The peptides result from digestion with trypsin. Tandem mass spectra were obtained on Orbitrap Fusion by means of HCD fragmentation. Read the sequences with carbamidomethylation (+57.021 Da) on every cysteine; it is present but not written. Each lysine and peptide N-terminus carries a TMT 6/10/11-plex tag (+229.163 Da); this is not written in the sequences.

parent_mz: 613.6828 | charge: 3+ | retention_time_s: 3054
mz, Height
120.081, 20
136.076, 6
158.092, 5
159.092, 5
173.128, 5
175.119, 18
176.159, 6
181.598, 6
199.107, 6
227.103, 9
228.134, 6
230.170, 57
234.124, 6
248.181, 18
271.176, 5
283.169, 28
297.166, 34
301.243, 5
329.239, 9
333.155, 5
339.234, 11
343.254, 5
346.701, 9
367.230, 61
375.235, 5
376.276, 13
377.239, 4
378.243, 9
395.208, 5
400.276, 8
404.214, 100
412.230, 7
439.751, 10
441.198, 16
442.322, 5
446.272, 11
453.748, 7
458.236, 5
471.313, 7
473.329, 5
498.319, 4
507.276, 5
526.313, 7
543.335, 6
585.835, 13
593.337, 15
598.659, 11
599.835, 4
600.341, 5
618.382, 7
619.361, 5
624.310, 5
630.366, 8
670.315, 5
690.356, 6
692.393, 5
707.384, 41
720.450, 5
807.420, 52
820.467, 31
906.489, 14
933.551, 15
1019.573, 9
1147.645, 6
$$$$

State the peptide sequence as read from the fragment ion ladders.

The precursor ion at m/z 613.6828 carries charge 3+, so its neutral mass is 1838.027 Da.

Starting from water plus a proton (19.018), the y series reads from the C-terminus:
y1 175.119: +156.101 = R
y3 375.235: +200.116 = a gap, perhaps L/I + S, or T + V
y4 446.272: +71.037 = A
y5 593.337: +147.065 = F
y6 707.384: +114.047 = N
y7 820.467: +113.083 = L/I
y8 933.551: +113.084 = L/I
y10 1147.645: +214.094 = a gap, perhaps D + V
Step from the final y ion to the whole peptide (MH+): 691.39 = a stretch of undetermined residues

b ladder (N-terminus first), start = proton (1.007):
b1 367.230: +366.223 = H with the terminal +229.16
b? 692.393: +325.163 = a stretch of undetermined residues
b? 807.420: +115.027 = D
b? 906.489: +99.069 = V
b? 1019.573: +113.084 = L/I

Putting the steps together: H(325.163 Da)DVLLNFA(200.116 Da)R. This is not a full sequence. L stands for leucine or isoleucine, which have the same mass.

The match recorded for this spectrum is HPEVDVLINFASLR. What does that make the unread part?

325.163 = PEV (calculated 325.164)
200.116 = SL (calculated 200.116)
The peptide's calculated mass is 1838.025 Da.

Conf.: 0.99
Peak identities: 120.081 [imm(F)]; 158.092 [y1-NH3]; 175.119 [y1]; 199.107 [int(PE-CO)]; 227.103 [int(PE)]; 228.134 [int(IN)]; 230.170 [intact tag]; 271.176 [y2-NH3]; 297.166 [b3(2+)]; 333.155 [int(NFA)]; 339.234 [a1]; 346.701 [b4(2+)]; 367.230 [b1]; 375.235 [y3]; 395.208 [b5-H2O(2+)]; 404.214 [b5(2+)]; 441.198 [int(PEVD)]; 446.272 [y4]; 453.748 [b6(2+)]; 593.337 [y5]; 690.356 [y6-NH3]; 692.393 [b4]; 707.384 [y6]; 807.420 [b5]; 820.467 [y7]; 906.489 [b6]; 933.551 [y8]; 1019.573 [b7]; 1147.645 [y10]